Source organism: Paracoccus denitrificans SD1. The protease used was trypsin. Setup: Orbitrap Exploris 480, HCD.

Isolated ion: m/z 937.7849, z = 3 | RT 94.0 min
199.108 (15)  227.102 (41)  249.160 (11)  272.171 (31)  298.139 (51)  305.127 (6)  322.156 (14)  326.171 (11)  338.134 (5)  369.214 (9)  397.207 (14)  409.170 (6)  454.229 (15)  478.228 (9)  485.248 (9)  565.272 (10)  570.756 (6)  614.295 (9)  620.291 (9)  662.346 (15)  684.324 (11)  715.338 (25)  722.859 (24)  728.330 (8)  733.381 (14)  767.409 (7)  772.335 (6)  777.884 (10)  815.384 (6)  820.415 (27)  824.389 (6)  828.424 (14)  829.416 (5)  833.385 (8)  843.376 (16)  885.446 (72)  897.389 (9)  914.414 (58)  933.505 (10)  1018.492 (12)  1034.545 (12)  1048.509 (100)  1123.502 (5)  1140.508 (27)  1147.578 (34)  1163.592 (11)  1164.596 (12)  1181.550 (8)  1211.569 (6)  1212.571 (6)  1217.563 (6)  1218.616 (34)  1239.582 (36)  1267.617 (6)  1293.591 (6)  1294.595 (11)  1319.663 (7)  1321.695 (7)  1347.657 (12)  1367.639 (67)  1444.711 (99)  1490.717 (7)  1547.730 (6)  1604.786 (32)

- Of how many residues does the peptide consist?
  24 amino acid residues.

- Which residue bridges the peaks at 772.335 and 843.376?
  The residue matching the gap of 71.041 is alanine (A), residue mass 71.037.

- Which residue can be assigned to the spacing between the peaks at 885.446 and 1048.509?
  Peak-to-peak difference 163.063; matches tyrosine (Y), residue mass 163.063.

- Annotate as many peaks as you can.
  199.108 is internal PE-28, 227.102 is internal PE, 298.139 is internal APE, 322.156 is a2, 326.171 is internal PEV, 397.207 is internal APEV, 454.229 is internal PEVQ, 485.248 is y3, 570.756 is b10(2+), 614.295 is y4, 620.291 is b11(2+), 684.324 is b12(2+), 715.338 is y5, 722.859 is y12(2+), 772.335 is b6, 777.884 is y13-18(2+), 815.384 is a7, 828.424 is y6, 843.376 is b7, 885.446 is y7, 914.414 is b8, 1048.509 is y8, 1140.508 is b10, 1147.578 is y9, 1218.616 is y10, 1239.582 is b11, 1347.657 is y11, 1367.639 is b12, 1444.711 is y12

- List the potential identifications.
  WYGLDHAAPEVQPEAVYGLTEFYR
Chance of being right: 99%
Close rivals: none in contention